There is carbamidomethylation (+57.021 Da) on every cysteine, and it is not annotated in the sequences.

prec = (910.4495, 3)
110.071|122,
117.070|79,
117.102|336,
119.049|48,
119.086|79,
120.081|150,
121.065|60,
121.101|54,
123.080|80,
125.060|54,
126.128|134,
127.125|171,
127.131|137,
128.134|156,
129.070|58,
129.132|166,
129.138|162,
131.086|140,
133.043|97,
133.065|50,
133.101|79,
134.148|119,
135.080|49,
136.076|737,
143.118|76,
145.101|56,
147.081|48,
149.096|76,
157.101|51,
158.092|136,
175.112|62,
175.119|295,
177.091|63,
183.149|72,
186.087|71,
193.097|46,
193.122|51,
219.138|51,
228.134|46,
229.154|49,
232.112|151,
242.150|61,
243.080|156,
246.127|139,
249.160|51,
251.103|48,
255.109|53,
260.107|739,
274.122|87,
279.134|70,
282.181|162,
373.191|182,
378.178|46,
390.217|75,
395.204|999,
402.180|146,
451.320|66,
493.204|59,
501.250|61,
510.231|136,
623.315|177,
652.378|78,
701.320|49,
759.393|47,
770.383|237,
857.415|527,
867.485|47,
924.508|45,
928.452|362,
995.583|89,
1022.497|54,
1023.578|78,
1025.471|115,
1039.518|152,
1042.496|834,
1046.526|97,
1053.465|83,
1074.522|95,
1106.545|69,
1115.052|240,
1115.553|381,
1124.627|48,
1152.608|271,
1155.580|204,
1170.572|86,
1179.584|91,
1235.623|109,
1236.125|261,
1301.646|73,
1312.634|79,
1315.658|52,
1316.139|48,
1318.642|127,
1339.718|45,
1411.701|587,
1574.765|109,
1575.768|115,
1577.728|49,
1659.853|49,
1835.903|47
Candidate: VCLQPIRGVEGSDYINASFLDGYR - favoured; else VCLQPIRGVEGSDYINASFIDGYR - outside chance
Annotation (best match):
* 175.119 = y_1
* 395.204 = y_3
* 510.231 = y_4
* 623.315 = y_5
* 770.383 = y_6
* 857.415 = y_7
* 928.452 = y_8
* 1042.496 = y_9
* 1155.580 = y_10
* 1318.642 = y_11
* 1577.728 = y_14
* 1115.052 = y_20++
* 1235.623 = y_22++
* 260.107 = b_2
* 373.191 = b_3
* 501.250 = b_4
* 867.485 = b_7
* 924.508 = b_8
* 1023.578 = b_9
* 1411.701 = b_13
* 1574.765 = b_14
* 158.092 = y_1-NH3
* 378.178 = y_3-NH3
* 493.204 = y_4-NH3
* 1025.471 = y_9-NH3
* 1106.545 = y_20-NH3++
* 1170.572 = y_21-NH3++
* 232.112 = a_2
* 995.583 = a_9
* 186.087 = int(NA)
* 228.134 = int(IN)
* 242.150 = int(LQ)
* 246.127 = int(CL-CO)
* 274.122 = int(CL)
* 402.180 = int(CLQ)
* 652.378 = int(PIRGVE)
* 120.081 = imm F
* 133.043 = imm C(cam)
* 136.076 = imm Y
* 1115.553 = y_20++ isotope
* 1236.125 = y_22++ isotope
* 1575.768 = b_14 isotope

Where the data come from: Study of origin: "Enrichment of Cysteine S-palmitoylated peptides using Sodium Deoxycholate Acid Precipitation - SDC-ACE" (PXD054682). Species listed for the study: Acyrthosiphon pisum and Mus musculus. Recorded for this sample: material: tissue membrane protein fraction (pooled TMT mix of six tissues); tmt channels: kidney, heart, brain, liver, brown adipose tissue, white adipose tissue (2 replicates each), tissue mixture; extract: SDC-ACE enriched de-palmitoylated peptides; method: TMTpro labelling, high pH RP fractionation, Orbitrap Exploris 480, HCD; fraction: high pH fraction 03. Digestion enzyme: trypsin. Peptide fragmentation: HCD.